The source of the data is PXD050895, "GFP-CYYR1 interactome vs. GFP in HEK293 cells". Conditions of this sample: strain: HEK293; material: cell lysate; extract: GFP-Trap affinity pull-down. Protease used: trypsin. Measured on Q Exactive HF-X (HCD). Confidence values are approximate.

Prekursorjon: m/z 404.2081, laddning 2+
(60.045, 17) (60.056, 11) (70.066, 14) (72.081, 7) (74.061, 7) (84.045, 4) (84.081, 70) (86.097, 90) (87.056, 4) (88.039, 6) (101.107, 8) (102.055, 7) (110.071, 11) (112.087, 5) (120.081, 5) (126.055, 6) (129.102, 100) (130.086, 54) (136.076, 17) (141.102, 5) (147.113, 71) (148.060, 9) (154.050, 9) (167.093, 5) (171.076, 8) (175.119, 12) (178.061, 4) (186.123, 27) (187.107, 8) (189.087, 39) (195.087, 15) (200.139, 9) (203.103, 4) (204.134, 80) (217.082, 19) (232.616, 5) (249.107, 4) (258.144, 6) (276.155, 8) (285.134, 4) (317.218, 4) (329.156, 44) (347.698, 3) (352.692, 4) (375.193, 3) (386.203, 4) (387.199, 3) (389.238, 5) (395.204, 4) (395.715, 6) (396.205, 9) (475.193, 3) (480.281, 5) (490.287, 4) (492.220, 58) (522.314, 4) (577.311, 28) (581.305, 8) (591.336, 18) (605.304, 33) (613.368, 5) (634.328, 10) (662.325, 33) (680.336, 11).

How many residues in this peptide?
7 residues.

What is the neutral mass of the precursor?
Taking the proton mass 1.00728 off the m/z and then multiplying by 2 gives 806.402 Da.

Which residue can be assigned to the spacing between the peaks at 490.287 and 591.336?
Between the peaks lies a gap of 101.049, matching threonine (T), for which the residue mass is 101.048.

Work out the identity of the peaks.
y1 +K (147.113) | y2 +E (276.155) | y3 +L (389.238) | y4 +T (490.287) | y5 +T (591.336) | b2 +SE (217.082) | y1-H2O (129.102) | y1-NH3 (130.086) | y2-H2O (258.144) | a1 (60.045) | a2 (189.087) | precursor-H2O++ (395.204) | immonium T (74.061) | immonium E-H2O (84.045) | immonium K-NH3 (84.081) | immonium L/I (86.097) | immonium K (101.107) | immonium E (102.055)

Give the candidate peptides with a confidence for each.
SETTLEK - very strong

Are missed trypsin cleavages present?
Zero.